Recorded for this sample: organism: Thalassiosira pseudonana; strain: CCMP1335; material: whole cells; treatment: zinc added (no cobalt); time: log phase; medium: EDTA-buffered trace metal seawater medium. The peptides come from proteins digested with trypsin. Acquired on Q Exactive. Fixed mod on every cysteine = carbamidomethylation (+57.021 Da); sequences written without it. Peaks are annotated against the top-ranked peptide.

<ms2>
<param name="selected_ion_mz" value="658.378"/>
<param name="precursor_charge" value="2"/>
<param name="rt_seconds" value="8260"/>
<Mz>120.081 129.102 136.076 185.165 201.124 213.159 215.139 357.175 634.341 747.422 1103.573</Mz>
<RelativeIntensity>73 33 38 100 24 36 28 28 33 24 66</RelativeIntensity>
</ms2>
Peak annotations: 185.165 [a2], 1103.573 [y10], 213.159 [b2], 634.341 [y6], 129.102 [y1-H2O], 215.139 [internal-TL], 357.175 [internal-LDQ], 747.422 [y7]
Best match: VLDQLIDASTLK, probability 90%
Theoretical neutral mass: 1314.7395 Da
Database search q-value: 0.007
Neutral mass: 1314.741 Da
Residues the ladder does not order: V1-L2, D3-L5, D7-K12